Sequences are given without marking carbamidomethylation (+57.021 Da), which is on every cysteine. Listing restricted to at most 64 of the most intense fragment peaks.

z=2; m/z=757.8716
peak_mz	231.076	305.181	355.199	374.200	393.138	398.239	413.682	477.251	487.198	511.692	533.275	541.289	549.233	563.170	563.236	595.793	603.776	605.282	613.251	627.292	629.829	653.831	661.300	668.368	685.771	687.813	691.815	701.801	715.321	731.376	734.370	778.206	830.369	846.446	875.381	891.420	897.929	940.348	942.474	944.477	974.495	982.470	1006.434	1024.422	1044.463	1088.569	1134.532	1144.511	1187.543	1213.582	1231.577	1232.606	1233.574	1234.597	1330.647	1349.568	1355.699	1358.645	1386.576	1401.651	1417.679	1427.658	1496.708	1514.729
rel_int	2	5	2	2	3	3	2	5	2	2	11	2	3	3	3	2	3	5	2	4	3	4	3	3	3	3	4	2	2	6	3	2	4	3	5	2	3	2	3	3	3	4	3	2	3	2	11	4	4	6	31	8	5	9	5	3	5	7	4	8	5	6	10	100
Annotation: y3 +GTK (305.18) | y5 +PM (533.28) | y7 +PT (731.38) | y9 +DC (1006.43) | y10 +K (1134.53) | y11 +P (1231.58) | y12 +V (1330.65) | y13 +S (1417.68) | b9 (982.47) | y11-H2O (1213.58) | precursor (1514.73)
Top hit: PSVPKDCPTPMGTK 0.99
Chemical formula: C64H107N17O21S2
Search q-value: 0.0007
Source protein: Prostaglandin G/H synthase 1 (Ptgs1, P22437)
Taxon: Mus musculus

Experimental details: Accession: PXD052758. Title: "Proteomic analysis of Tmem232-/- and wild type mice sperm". The sample was prepared from Mus musculus. Sample details: material: sperm from caudal epididymis; time: 8 weeks old; multiplexed genotypes: Tmem232 knockout and wild type. Protein digestion was performed with trypsin. MS used: timsTOF Pro. The peak lists were processed by MaxQuant, which moves fragments of known charge to their 1+ m/z.